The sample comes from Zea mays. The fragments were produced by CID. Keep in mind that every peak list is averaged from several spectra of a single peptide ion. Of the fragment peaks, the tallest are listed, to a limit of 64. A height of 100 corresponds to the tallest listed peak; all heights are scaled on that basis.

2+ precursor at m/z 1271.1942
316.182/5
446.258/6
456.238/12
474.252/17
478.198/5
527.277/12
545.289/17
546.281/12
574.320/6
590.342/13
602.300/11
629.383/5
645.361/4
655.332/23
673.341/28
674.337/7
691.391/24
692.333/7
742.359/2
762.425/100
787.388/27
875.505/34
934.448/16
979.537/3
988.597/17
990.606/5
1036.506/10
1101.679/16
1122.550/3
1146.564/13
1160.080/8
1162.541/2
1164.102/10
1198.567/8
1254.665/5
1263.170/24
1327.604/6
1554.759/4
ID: TLTSAAGANFTYEILLIATGSSVIK
Estimated confidence: very high
Close rivals: none close
Mods: none
Elemental formula: C115H189N27O37
Bonds covered: 16 of 24
Residues the ladder does not order: T1-L2, S4-A5, T11-Y12, G20-K25
Peak labels: {"590.342": "y(6)+", "691.391": "y(7)+", "762.425": "y(8)+", "875.505": "y(9)+", "988.597": "y(10)+", "1101.679": "y(11)+", "1164.102": "y(23)++", "316.182": "b(3)+", "474.252": "b(5)+", "545.289": "b(6)+", "602.300": "b(7)+", "673.341": "b(8)+", "787.388": "b(9)+", "934.448": "b(10)+", "1198.567": "b(12)+", "1327.604": "b(13)+", "456.238": "b(5)-H2O+", "527.277": "b(6)-H2O+", "655.332": "b(8)-H2O+", "446.258": "a(5)+", "574.320": "a(7)+", "674.337": "b(8)+ 13C"}